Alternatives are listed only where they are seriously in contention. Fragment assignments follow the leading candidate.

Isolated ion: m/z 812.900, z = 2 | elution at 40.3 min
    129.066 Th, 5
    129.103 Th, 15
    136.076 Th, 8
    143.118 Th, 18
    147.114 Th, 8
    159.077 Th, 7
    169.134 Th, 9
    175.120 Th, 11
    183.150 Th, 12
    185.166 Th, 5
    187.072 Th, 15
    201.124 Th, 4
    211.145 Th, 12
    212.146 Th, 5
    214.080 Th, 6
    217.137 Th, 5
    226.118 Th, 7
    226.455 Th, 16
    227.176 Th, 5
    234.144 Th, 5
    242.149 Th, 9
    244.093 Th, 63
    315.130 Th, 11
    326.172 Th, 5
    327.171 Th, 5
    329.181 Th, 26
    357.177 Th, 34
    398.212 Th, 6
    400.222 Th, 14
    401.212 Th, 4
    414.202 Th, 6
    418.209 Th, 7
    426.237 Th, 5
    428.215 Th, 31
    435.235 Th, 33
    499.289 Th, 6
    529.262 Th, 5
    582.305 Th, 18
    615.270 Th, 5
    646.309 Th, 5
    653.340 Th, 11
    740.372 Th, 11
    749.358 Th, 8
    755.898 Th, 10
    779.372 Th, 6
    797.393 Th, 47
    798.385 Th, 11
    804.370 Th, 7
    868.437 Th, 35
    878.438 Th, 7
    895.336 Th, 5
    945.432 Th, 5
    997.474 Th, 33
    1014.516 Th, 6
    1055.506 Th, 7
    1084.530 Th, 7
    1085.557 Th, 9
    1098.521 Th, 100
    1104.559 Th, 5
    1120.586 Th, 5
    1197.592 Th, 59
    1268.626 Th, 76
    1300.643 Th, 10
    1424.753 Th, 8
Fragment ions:
* 175.120 = y1
* 435.235 = y3
* 582.305 = y4
* 653.340 = y5
* 740.372 = y6
* 797.393 = y7
* 868.437 = y8
* 997.474 = y9
* 1098.521 = y10
* 1197.592 = y11
* 1268.626 = y12
* 187.072 = b2
* 244.093 = b3
* 357.177 = b4
* 428.215 = b5
* 418.209 = y3-NH3
* 159.077 = a2
* 329.181 = a4
* 400.222 = a5
* 129.066 = int(AG)
* 201.124 = int(VT)
* 242.149 = int(AGI)
* 136.076 = imm(Y)
Peptide candidates:
#1 DAGIAVTEAGSAFPYR, probability 0.99
PTMs: none | Cleavages seen: 13 of 15 | Stretches of unproven order: D1-A2, P14-Y15

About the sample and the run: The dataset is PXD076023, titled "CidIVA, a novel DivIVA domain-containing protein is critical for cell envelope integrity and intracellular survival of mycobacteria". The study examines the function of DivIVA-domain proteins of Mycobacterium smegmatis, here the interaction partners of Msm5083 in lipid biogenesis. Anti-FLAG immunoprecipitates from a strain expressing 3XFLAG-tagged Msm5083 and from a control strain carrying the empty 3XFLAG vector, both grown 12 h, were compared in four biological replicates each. The digest was prepared with trypsin. Recorded with HCD fragmentation (instrument: orbitrap).